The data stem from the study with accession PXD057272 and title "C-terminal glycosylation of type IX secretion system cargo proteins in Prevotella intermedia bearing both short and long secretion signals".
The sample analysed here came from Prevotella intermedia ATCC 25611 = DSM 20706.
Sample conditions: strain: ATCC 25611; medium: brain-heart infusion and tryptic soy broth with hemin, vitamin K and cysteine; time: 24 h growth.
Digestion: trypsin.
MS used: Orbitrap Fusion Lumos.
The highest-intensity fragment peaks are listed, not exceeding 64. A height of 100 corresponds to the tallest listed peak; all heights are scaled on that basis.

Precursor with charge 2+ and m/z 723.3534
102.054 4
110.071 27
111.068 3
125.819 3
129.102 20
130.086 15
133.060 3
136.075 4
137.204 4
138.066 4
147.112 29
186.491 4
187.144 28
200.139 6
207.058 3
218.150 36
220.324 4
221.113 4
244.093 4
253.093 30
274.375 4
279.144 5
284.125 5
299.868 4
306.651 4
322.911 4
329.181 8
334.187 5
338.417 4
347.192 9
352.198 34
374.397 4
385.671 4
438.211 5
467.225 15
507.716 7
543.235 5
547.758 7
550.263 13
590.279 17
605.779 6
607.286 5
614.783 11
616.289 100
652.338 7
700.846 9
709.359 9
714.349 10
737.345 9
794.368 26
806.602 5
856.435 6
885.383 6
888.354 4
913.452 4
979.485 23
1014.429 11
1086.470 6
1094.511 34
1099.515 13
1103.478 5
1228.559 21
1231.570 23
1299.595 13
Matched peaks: 147.112 y1 +K | 218.150 y2 +A | 347.192 y3 +E | 590.279 y6 +GGE | 737.345 y7 +F | 794.368 y8 +G | 979.485 y9 +K[+57.0215] | 1094.511 y10 +D | 547.758 y10^2 | 1231.570 y11 +H | 616.289 y11^2 | 352.198 b3 +TLH | 467.225 b4 +D | 652.338 b5 +K[+57.0215] | 709.359 b6 +G | 856.435 b7 +F | 913.452 b8 +G | 1099.515 b10 +GE | 550.263 b10^2 | 1228.559 b11 +E | 614.783 b11^2 | 1299.595 b12 +A | 129.102 y1-H2O | 130.086 y1-NH3 | 200.139 y2-H2O | 329.181 y3-H2O | 607.286 y11-H2O^2 | 334.187 b3-H2O | 605.779 b11-H2O^2 | 187.144 a2 | 714.349 precursor-H2O^2 | 244.093 GGE internal | 253.093 HD internal | 438.211 HDK[+57.0215] internal | 102.054 imm(E) | 110.071 imm(H)
Matches:
1. TLHDK[+57.0215]GFGGEEAK | 90%
Modifications: carbamidomethylation on K5
Chemical formula: C62H96N18O22
Calculated mass: 1444.6947 Da
Intensity explained: 83%
Cleavages seen: 10 of 12
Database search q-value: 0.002
Taxon: Prevotella intermedia